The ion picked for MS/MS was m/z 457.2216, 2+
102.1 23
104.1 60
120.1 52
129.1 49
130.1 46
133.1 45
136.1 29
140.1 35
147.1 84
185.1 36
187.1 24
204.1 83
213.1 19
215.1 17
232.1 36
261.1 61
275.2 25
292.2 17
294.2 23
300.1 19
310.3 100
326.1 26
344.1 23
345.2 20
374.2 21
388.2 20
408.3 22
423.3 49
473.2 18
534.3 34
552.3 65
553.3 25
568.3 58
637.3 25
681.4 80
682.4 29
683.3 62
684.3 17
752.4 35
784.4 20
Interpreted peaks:
* 147.1 = y1
* 310.3 = y2
* 423.3 = y3
* 552.3 = y4
* 683.3 = y5
* 784.4 = y6
* 129.1 = y1-H2O
* 292.2 = y2-H2O
* 213.1 = b2-H2O
* 344.1 = b3-H2O
* 473.2 = b4-H2O
* 102.1 = a1
* 104.1 = imm M
* 136.1 = imm Y
* 553.3 = y4 13C
* 684.3 = y5 13C
Rank 1: ETMEIYK 0.99
Theoretical neutral mass: 912.4263 Da | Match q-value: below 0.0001 | Protein: Mg2 transporter protein CorA family protein (Nmar_0303, A9A415) | Measured neutral mass: 912.429 Da | Stretches of unproven order: none

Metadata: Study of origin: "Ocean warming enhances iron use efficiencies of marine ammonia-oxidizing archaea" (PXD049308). The sample analysed here came from Nitrosopumilus maritimus SCM1. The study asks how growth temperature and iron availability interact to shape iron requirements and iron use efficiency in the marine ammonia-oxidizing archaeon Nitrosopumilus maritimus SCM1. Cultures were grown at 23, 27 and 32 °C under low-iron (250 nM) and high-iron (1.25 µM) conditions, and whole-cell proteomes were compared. Sample details: strain: SCM1; material: whole cells; medium: trace metal clean medium with 1 mM ammonia. Enzyme used for proteolysis: trypsin. Mass spectrometer used: Orbitrap Fusion. Fragments were measured at unit resolution, so match them within 0.5 m/z.